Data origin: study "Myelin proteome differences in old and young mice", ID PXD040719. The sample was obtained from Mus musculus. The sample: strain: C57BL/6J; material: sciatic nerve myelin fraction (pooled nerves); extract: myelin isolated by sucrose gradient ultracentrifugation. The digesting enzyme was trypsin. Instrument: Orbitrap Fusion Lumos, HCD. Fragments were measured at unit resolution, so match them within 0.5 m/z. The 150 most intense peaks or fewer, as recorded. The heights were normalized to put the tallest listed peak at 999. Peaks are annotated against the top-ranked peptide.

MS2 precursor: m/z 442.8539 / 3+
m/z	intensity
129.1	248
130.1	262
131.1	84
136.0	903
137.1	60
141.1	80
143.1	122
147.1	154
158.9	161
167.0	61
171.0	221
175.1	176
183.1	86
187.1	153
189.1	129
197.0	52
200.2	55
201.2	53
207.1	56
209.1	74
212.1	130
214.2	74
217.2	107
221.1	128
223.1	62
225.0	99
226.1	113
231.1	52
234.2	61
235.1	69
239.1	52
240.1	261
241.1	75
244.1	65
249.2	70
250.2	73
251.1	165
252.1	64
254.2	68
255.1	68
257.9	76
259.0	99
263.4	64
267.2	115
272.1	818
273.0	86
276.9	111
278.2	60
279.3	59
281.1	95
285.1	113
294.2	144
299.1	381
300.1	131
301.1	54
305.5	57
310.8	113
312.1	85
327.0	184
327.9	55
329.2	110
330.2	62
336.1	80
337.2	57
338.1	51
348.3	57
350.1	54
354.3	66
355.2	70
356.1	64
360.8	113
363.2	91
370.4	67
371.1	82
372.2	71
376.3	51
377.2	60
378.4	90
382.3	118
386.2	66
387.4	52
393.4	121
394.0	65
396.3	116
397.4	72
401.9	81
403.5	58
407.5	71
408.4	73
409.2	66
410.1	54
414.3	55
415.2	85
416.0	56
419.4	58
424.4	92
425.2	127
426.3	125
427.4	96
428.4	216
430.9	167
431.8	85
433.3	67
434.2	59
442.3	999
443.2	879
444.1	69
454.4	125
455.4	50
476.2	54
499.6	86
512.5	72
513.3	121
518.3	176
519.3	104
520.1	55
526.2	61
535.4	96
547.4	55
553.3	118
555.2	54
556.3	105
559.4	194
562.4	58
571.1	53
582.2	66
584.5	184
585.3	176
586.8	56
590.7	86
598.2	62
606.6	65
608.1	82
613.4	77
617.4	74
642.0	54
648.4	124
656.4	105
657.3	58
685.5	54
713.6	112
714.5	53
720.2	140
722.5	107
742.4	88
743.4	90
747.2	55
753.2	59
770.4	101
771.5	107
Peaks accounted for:
ion	m/z
y1 +K	147.1
y2 +M[Oxidation]	294.2
y4 +SH	518.3
y5 +V	617.4
y6 +C	720.2
y6(2+)	360.8
y9(2+) +ADY	535.4
b3 +EQA	329.2
imm(Y)	136.0
Candidate: EQADYCVSHM[Oxidation]K
Match confidence: 99%
Modified residues: oxidation on M10 | Molecular formula: C54H83N15O20S2 | Mass error: +1.4 ppm | Explained intensity: 11% | Bond coverage: 7 of 10 | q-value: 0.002 | Residues the ladder does not order: E1-Q2, D4-Y5, S8-H9